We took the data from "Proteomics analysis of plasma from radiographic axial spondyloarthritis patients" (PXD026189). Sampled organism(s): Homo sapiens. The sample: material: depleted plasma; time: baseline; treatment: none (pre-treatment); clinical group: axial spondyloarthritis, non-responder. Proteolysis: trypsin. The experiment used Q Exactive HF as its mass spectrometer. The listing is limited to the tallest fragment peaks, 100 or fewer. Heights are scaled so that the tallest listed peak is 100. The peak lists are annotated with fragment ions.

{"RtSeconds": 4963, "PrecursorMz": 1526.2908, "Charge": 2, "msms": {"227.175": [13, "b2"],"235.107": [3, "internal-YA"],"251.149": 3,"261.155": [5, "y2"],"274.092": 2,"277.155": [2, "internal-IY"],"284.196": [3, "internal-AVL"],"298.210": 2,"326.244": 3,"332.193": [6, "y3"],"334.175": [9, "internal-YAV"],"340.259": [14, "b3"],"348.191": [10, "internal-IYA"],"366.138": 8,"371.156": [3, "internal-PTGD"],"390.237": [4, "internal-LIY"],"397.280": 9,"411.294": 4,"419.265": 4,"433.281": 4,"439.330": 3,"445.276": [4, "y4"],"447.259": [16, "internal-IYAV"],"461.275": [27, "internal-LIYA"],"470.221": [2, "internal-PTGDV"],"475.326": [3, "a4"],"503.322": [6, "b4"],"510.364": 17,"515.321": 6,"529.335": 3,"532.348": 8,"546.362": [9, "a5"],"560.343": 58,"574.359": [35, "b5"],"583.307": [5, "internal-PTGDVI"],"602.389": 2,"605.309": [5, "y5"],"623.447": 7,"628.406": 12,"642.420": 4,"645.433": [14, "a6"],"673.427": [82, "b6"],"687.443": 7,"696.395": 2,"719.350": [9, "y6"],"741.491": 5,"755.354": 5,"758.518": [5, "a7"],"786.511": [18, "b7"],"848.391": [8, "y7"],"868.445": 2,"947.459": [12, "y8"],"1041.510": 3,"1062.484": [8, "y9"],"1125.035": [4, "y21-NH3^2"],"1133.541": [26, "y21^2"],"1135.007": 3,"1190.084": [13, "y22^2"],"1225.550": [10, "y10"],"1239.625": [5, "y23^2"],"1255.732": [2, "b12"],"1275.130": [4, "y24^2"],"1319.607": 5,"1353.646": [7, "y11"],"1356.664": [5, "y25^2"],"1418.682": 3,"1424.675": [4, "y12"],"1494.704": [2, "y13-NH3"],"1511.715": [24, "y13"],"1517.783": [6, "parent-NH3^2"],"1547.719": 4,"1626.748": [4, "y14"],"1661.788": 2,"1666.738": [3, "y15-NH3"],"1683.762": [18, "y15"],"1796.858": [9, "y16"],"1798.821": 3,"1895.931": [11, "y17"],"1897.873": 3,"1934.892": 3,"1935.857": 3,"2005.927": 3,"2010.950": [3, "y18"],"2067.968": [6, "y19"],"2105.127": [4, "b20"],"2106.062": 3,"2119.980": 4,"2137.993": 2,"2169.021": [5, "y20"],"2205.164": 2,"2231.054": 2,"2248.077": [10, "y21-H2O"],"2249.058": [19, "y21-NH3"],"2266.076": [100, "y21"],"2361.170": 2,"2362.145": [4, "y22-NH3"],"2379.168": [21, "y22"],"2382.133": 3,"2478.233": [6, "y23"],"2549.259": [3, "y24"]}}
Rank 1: LLIYAVLPTGDVIGDSAKYDVENC[+57.0215]LANK (99%)
Precursor error: +1.2 ppm; Intensity explained: 74%; Bonds covered: 25 of 27; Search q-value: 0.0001; Source protein: Alpha-2-macroglobulin (A2M, P01023); Protein's organism: Homo sapiens; Precursor neutral mass: 3050.567 Da; Residues the ladder does not order: N27-K28